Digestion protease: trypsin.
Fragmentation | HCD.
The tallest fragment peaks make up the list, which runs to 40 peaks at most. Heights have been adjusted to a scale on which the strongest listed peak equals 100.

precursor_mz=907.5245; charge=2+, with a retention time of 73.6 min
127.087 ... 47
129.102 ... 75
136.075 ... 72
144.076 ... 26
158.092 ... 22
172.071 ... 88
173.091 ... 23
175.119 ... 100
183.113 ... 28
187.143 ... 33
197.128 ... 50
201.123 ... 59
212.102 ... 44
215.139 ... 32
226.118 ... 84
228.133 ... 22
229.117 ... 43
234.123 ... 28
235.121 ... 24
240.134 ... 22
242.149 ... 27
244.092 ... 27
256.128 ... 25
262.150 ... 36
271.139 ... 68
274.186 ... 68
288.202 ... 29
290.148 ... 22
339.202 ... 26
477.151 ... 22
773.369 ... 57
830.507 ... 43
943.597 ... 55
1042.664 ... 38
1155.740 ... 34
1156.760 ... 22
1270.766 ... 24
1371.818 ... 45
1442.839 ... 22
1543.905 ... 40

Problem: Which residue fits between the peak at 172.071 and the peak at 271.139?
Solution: The interval measures 99.068 and matches valine (V), residue mass 99.068.

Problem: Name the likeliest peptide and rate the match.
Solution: NGVTATDLVLTVTQILR, 99%

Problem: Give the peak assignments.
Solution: 144.08 (a2), 158.09 (y1-17), 172.07 (b2), 175.12 (y1), 271.14 (b3), 288.20 (y2), 830.51 (y7), 943.60 (y8), 1042.66 (y9), 1155.74 (y10), 1270.77 (y11), 1371.82 (y12), 1442.84 (y13), 1543.91 (y14)

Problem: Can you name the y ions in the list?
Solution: y1, y2, y7, y8, y9, y10, y11, y12, y13 and y14.

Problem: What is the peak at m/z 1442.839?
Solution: The ion observed at m/z 1442.839 is y13. It represents the last 13 residues (ATDLVLTVTQILR), charge 1+.